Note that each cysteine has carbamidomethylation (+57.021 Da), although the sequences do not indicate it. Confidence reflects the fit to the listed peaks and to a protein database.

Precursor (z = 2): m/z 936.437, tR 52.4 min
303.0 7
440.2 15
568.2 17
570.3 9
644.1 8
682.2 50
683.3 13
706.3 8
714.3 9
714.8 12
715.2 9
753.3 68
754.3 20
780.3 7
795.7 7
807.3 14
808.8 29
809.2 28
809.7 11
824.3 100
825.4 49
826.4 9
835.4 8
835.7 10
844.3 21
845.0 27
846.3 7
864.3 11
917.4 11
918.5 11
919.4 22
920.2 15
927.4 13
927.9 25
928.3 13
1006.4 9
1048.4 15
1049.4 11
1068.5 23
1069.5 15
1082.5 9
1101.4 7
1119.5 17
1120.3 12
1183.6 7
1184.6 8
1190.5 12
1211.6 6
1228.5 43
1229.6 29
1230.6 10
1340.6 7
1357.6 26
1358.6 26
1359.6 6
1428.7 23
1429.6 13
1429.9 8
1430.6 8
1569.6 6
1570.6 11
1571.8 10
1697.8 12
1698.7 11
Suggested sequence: ALAGMAECMIAANQHQR (moderate); else AIAGMAECMIAANQHQR (very weak)
I/L variants: identical fragment masses.
Measured neutral mass: 1870.859 Da
Peak assignments (top candidate): y2 (303.0) | y3 (440.2) | y4 (568.2) | y5 (682.2) | y6 (753.3) | y7 (824.3) | y9 (1068.5) | y10 (1228.5) | y11 (1357.6) | y12 (1428.7) | y12 2+ (714.8) | y13 2+ (780.3) | y14 2+ (808.8) | y15 2+ (844.3) | b7 (644.1) | b10 (1048.4) | b11 (1119.5) | b12 (1190.5) | b15 (1569.6) | b16 (1697.8) | y7-NH3 (807.3) | y10-NH3 (1211.6) | y11-NH3 (1340.6) | y15-H2O 2+ (835.4) | b9-H2O (917.4) | b11-H2O (1101.4) | parent-H2O 2+ (927.4) | y5 iso1 (683.3) | y6 iso1 (754.3) | y7 iso1 (825.4) | b10 iso1 (1049.4) | y9 iso1 (1069.5) | b11 iso1 (1120.3) | y10 iso1 (1229.6) | y11 iso1 (1358.6) | y12 iso1 (1429.6) | b16 iso1 (1698.7)

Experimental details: The sample was obtained from Rhizobium cf. leguminosarum. Experimental condition: material: whole cell lysate; treatment: sulfoquinovose. Proteolysis: trypsin. Measured on LTQ Orbitrap Elite (CID). Fragment tolerance: 0.5 m/z.